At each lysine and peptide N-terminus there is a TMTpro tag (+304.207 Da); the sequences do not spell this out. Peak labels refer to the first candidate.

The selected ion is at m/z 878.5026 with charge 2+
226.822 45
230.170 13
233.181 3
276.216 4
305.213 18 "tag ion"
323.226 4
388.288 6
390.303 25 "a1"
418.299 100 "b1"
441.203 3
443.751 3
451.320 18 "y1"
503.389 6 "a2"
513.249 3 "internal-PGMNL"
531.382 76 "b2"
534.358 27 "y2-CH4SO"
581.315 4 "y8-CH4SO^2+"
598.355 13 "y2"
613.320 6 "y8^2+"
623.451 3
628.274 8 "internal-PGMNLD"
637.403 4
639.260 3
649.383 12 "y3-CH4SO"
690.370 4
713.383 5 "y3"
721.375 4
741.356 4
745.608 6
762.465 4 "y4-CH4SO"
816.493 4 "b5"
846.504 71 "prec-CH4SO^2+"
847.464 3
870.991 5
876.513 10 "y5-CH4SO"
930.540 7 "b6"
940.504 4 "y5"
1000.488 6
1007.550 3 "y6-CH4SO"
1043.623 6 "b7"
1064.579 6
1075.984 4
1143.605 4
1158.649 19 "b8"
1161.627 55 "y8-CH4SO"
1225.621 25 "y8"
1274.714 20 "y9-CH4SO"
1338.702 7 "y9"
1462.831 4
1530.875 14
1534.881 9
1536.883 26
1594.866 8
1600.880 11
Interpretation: ILPGMNLDM[Oxidation]K [99%]
Modified residues: oxidation on M9
Chemical formula: C65[13C]14H136N14[15N]4O21S2
Monoisotopic mass: 1754.9920 Da
Intensity explained: 73%
Bond coverage: 7 of 9
Species: Bdellovibrio bacteriovorus
Precursor neutral mass: 1754.991 Da
Order not fixed by the main ion series: P3-M5

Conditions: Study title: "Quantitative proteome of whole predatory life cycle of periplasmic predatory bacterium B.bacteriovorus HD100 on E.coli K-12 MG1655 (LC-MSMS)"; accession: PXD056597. The sample was prepared from Bdellovibrio bacteriovorus HD100. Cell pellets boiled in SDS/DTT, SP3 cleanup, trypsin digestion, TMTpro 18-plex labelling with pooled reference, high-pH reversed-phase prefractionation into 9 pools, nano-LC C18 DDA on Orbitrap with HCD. Conditions of this sample: strain: HD100 and K-12 MG1655; material: cell pellet; genotype: wild type; medium: Ca/HEPES buffer. Proteins were proteolysed with trypsin. Instrument for these spectra: Orbitrap Fusion Lumos.